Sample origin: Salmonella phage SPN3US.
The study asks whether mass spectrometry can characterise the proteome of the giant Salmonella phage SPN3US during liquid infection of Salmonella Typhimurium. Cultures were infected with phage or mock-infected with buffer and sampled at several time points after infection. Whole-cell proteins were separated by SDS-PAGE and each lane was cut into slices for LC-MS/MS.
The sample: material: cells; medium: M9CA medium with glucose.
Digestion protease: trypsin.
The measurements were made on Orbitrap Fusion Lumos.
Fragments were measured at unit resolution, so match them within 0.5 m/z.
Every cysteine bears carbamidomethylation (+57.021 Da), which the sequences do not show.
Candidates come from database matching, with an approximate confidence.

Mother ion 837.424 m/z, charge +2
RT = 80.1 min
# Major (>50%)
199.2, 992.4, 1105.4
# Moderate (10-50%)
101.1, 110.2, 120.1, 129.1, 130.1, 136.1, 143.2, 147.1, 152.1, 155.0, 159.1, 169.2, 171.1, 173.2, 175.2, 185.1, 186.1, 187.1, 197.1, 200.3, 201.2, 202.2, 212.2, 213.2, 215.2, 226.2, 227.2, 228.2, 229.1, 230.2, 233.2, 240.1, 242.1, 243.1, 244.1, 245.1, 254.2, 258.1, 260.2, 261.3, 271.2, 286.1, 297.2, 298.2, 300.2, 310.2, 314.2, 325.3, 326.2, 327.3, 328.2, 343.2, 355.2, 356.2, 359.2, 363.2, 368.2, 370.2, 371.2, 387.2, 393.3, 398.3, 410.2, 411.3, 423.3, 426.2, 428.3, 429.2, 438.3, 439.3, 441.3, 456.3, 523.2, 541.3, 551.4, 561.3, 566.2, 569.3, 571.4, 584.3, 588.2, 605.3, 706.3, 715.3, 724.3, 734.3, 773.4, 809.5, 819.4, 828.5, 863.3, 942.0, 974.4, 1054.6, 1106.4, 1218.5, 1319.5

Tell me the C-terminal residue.
R (arginine).

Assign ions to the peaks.
y(1) = 175.2, a(2) = 199.2, b(2) = 227.2, a(3) = 327.3, b(3) = 355.2, b(3) iso1 = 356.2, y(3)-NH3 = 370.2, y(3) = 387.2, a(4) = 428.3, b(4)-H2O = 438.3, b(4) = 456.3, a(5) = 541.3, b(5)-H2O = 551.4, b(5) = 569.3, y(4)-NH3 = 588.2, y(4) = 605.3, y(11)++ = 724.3, y(5) = 734.3, precursor-H2O++ = 828.5, y(6) = 863.3, y(7)-H2O = 974.4, y(7) = 992.4, y(8) = 1105.4, y(8) iso1 = 1106.4, y(9) = 1218.5, y(10) = 1319.5

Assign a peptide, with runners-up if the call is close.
{"LLQTLIEEEW[+31.9898]PDR": "90%"}